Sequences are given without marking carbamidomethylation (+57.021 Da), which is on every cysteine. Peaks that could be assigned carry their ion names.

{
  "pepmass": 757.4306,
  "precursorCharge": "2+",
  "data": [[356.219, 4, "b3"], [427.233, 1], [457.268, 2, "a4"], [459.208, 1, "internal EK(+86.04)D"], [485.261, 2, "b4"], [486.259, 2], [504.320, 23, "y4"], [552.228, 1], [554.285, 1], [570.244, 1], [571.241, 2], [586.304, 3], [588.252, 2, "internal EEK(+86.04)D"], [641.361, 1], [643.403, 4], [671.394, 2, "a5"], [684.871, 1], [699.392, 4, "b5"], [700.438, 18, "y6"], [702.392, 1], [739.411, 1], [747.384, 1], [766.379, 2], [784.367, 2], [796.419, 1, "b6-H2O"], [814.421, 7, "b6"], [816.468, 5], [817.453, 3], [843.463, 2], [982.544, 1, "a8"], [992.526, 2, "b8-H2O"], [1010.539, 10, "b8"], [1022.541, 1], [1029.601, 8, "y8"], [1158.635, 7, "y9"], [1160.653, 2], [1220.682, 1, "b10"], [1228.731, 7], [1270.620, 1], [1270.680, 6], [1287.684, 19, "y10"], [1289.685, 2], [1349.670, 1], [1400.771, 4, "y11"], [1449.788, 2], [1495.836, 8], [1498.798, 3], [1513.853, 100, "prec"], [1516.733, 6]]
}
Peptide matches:
- LLEEK(+86.04)DPVPLFK - 90%
Calculated mass: 1512.8439 Da | Precursor error: +1.8 ppm | Share of listed intensity explained: 74% | Protein match: Large ribosomal subunit protein bL28m (Mrpl28, Q9D1B9) | Protein's organism: Mus musculus | Observed mass: 1512.847 Da

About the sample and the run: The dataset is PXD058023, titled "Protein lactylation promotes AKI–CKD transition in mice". Sampled organism(s): Mus musculus. Recorded for this sample: material: kidney. Peptides were produced with trypsin as the protease. Acquisition instrument: timsTOF Pro. Fragment m/z values are singly charged equivalents where a charge could be assigned, and as recorded otherwise.